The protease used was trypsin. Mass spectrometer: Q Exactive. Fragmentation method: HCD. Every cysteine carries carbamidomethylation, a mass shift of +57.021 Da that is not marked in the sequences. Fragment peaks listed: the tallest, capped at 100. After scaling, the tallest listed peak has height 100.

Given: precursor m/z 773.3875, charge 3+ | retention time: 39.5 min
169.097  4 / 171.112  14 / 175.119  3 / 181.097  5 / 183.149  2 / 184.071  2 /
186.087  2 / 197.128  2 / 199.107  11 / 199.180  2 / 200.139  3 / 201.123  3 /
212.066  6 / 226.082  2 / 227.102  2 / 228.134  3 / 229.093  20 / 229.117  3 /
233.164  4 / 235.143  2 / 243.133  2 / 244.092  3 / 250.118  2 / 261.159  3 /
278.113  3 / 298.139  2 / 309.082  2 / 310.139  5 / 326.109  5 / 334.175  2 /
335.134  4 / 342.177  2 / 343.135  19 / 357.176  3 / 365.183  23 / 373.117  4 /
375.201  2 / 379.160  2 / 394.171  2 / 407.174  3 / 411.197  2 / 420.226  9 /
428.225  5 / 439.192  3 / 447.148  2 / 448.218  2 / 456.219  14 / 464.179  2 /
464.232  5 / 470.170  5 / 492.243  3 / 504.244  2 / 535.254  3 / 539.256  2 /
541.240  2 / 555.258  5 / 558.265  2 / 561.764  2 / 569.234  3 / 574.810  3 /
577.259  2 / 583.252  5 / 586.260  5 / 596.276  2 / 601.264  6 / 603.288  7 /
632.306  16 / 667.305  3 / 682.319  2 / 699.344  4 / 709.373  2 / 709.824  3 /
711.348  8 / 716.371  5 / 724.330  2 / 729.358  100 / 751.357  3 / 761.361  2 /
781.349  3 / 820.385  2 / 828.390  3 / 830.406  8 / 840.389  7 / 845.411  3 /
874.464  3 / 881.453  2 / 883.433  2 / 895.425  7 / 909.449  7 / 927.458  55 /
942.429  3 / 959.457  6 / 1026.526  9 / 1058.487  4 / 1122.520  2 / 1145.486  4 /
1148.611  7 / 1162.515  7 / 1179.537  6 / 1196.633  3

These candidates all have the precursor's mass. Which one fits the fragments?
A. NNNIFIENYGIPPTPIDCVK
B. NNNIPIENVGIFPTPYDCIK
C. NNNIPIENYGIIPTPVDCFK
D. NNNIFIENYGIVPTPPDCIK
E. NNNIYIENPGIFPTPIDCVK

(D)
Compare the matched b and y ions: 11 for A, 7 for B, 6 for C, 19 for D and 3 for E.

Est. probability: 99%
Explained peaks:
y3 420.226
y4 535.254
y5 632.306
y6 729.358
y6^2 365.183
y7 830.406
y8 927.458
y8^2 464.232
y9 1026.526
y11 1196.633
b2 229.093
b3 343.135
b4 456.219
b5 603.288
b6 716.371
b7 845.411
b8 959.457
b9 1122.520
b10 1179.537
y6-H2O 711.348
y8-H2O 909.449
b2-NH3 212.066
b3-NH3 326.109
b4-NH3 439.192
b5-NH3 586.260
b6-NH3 699.344
b7-NH3 828.390
b8-NH3 942.429
b10-NH3 1162.515
a4 428.225
GI internal 171.112
PT-H2O internal 181.097
VP internal 197.128
PT internal 199.107
NI-CO internal 200.139
EN-H2O internal 226.082
NI internal 228.134
IF-CO internal 233.164
IE internal 243.133
EN internal 244.092
NY-CO internal 250.118
IF internal 261.159
NY internal 278.113
PPD internal 310.139
YGI internal 334.175
NYG internal 335.134
NNI internal 342.177
IEN internal 357.176
PDC internal 373.117
NIF internal 375.201
NYGI internal 448.218
ENYG internal 464.179
PPDC internal 470.170
FIEN internal 504.244
PPDCI internal 583.252